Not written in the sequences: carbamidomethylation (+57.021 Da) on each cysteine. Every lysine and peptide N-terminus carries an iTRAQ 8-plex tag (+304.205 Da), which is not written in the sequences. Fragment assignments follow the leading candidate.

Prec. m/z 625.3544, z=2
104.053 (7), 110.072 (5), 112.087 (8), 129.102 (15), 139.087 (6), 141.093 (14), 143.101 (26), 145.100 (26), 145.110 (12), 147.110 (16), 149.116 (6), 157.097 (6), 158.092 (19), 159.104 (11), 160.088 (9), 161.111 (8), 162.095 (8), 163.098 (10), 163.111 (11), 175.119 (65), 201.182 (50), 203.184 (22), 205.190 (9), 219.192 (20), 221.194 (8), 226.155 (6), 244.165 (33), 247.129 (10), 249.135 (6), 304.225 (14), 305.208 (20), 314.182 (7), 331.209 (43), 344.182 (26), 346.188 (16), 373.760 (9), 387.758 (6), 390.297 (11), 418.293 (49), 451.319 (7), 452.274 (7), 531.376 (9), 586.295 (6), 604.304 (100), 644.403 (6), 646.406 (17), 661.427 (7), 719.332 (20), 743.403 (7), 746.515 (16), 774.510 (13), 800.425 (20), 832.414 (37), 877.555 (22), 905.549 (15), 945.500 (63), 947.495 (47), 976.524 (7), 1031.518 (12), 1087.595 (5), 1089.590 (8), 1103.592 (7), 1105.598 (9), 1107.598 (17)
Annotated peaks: 175.119 -> y1, 331.209 -> y3, 604.304 -> y6, 719.332 -> y7, 832.414 -> y8, 418.293 -> b1, 531.376 -> b2, 646.406 -> b3, 976.524 -> b7, 158.092 -> y1-NH3, 314.182 -> y3-NH3, 586.295 -> y6-H2O, 390.297 -> a1, 112.087 -> imm. R-NH3
Likeliest peptide: LLDGSEGVR (very strong)
Modified residues: only the fixed ones; Calculated mass: 1248.6981 Da; Matched intensity: 35%; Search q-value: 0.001; Protein: Collagen alpha-3(VI) chain (COL6A3, P12111); Residues: 1033-1041; Protein's organism: Homo sapiens; Cleavage: one end was not made by the enzyme; Order not shown by the fragments: G4-E6

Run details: Sample from Homo sapiens. The digestion used trypsin. The instrument in this experiment was Q Exactive.